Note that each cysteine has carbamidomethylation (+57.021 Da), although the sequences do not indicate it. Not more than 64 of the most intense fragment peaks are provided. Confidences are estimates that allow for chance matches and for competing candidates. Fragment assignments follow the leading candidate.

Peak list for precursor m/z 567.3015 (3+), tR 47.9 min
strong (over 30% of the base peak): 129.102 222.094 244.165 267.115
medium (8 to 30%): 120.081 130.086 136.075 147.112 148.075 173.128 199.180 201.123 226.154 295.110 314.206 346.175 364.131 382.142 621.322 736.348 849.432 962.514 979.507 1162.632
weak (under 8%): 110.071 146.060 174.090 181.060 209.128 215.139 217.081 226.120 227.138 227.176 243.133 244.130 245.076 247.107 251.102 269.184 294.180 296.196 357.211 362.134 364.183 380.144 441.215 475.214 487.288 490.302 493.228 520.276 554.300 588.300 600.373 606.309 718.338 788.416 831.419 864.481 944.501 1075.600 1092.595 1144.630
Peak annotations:
- 129.10: y1-H2O
- 130.09: y1-NH3
- 136.08: Y immonium
- 147.11: y1
- 173.13: internal-SL-CO
- 199.18: internal-LL-CO
- 201.12: internal-SL
- 217.08: internal-DT
- 226.15: y2-H2O
- 227.14: y2-NH3
- 227.18: internal-LL
- 244.13: internal-KD
- 244.17: y2
- 251.10: internal-YS
- 267.12: a2
- 295.11: b2
- 296.20: internal-SLL-H2O
- 314.21: internal-SLL
- 346.18: internal-YSL-H2O
- 357.21: internal-IKD
- 362.13: internal-DTY-H2O
- 364.13: b3-H2O
- 364.18: internal-YSL
- 380.14: internal-DTY
- 382.14: b3
- 487.29: y4
- 493.23: internal-IDTY
- 520.28: internal-YIKD
- 600.37: y5
- 864.48: y7
- 979.51: y8
- 1092.60: y9
Call: MYSLLIDTYIKDPK
Reliability: 99%
Could also be: n/a
Chemical formula: C79H126N16O23S | Theoretical neutral mass: 1698.8902 Da | Matched intensity: 69% | Bond coverage: 9 of 13 | From protein: Ribonucleoside-diphosphate reductase subunit M2 (RRM2, P31350) | Species: Homo sapiens | Neutral mass: 1698.883 Da | Residues the ladder does not order: M1-Y2, T8-Y9, K11-D12

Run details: The sample was obtained from Homo sapiens. How were the ions fragmented? By HCD.